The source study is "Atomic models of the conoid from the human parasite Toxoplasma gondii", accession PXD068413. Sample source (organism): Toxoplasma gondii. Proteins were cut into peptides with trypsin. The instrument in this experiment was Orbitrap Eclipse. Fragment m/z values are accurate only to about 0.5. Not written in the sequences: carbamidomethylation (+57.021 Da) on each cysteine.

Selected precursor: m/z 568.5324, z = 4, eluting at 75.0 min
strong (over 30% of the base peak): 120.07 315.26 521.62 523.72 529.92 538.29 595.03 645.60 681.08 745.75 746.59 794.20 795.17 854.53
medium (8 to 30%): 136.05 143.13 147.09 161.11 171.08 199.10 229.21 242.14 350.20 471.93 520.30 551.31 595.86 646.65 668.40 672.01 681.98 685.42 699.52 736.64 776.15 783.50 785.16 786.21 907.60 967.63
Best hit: TSAYDFPEATFVTRPCLPAK
Assignment confidence: 99%
Not ruled out: none close
Calculated monoisotopic mass: 2270.1042 Da; Explained intensity: 65%; Cleavages seen: 10 of 19; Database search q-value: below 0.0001; From protein: Doublecortin domain-containing protein (TGME49_256030, A0A125YHL5); Location: 45-64; Residues whose order the peaks leave open: T1-D5, T13-L17, P18-A19
Annotation: 681.08 y12++ | 120.07 Imm-F | 645.60 y11++ | 529.92 y14+++ | 595.03 y10++ | 745.75 y13++ | 521.62 y9++ | 794.20 y14++ or b14++ | 315.26 y3 | 538.29 b5 | 685.42 y6 or b6 | 171.08 b2-H2O | 736.64 y13-H2O++ | 785.16 b14-H2O++ or y14-H2O++ | 242.14 b3-H2O | 161.11 a2 | 147.09 y1 | 136.05 Imm-Y | 668.40 y6-NH3 | 520.30 b5-H2O | 471.93 y8++